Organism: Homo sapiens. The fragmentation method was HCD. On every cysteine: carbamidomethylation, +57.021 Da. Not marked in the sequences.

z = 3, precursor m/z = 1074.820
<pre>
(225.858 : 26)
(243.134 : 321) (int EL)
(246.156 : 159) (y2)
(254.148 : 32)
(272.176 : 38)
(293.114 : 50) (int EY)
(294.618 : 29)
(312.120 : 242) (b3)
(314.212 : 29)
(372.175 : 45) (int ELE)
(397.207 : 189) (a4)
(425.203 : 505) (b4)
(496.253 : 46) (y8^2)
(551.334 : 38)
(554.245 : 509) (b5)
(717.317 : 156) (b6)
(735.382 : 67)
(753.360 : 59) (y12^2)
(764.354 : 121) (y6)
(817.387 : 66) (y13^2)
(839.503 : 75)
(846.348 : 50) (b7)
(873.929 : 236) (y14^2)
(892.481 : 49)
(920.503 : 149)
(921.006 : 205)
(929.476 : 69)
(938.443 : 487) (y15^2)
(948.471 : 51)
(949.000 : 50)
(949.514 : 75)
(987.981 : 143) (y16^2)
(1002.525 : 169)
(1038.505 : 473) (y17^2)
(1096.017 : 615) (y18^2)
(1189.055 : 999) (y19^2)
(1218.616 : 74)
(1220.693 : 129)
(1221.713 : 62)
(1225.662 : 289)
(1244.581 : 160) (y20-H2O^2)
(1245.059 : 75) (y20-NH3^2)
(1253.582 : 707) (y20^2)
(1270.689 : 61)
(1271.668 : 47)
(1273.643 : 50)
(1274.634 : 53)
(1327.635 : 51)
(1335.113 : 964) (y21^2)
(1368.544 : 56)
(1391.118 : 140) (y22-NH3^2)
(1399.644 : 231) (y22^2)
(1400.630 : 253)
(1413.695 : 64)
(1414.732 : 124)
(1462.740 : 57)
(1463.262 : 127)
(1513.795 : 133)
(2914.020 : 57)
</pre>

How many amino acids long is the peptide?
The peptide is 26 residues long.

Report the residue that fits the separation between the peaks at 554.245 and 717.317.
That is a gap of 163.072, so it matches tyrosine (Y) (residue mass 163.063).

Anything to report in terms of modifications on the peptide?
Yes, the peptide has cyclisation to pyroglutamate on the N-terminus.

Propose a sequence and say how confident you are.
(pyro)-QAELEYEWDTVELQQEEQARPEYEAR (prob. 0.99)

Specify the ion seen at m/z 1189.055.
m/z 1189.055 is labelled y19^2, which refers to the last 19 residues (WDTVELQQEEQARPEYEAR), charge 2+.

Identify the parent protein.
Anoctamin-6 (ANO6, Q4KMQ2), residues 400 to 425.

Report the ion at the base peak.
m/z 1189.055 is y19^2: the last 19 residues (WDTVELQQEEQARPEYEAR), charge 2+.

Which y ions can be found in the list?
y2, y6, y8, y12, y13, y14, y15, y16, y17, y18, y19, y20, y21 and y22.